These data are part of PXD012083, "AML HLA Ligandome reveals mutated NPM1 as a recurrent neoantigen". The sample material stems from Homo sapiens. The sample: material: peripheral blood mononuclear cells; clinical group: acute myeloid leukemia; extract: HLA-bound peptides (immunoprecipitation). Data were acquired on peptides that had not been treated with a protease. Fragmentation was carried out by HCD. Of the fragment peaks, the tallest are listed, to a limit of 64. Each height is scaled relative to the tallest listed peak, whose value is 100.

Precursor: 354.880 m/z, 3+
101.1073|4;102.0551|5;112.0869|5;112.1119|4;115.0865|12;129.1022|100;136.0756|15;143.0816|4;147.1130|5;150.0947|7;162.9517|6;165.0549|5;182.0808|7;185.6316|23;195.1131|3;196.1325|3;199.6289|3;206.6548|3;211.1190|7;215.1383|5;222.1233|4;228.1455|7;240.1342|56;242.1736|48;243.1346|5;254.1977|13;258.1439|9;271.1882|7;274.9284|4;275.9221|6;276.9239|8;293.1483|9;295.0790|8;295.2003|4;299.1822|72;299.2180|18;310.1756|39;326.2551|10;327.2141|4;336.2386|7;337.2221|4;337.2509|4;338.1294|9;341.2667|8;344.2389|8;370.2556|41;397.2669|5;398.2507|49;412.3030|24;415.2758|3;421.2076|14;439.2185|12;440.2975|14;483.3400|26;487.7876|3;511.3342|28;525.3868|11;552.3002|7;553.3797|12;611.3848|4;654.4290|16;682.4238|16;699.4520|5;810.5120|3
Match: AARVIIEKY [99%]
PTMs: none; Chemical formula: C49H83N13O13; Explained intensity: 43%; Bond coverage: 7 of 8; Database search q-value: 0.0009; Species: Homo sapiens; Precursor neutral mass: 1061.618 Da
Annotated peaks: b3 = 299.1822; b4 = 398.2507; a4 = 370.2556; y2 = 310.1756; b5 = 511.3342; a5 = 483.3400; imm Y = 136.0756; ARVI internal = 440.2975; y3-H2O = 421.2076; y3 = 439.2185; a2 = 115.0865; y2-NH3 = 293.1483; y1 = 182.0808; a3 = 271.1882; b3^2 = 150.0947; y4 = 552.3002; imm R-NH3 = 112.0869; imm E = 102.0551; b2 = 143.0816; imm K = 101.1073; ARV internal = 327.2141; y8-NH3^2 = 487.7876; b4^2 = 199.6289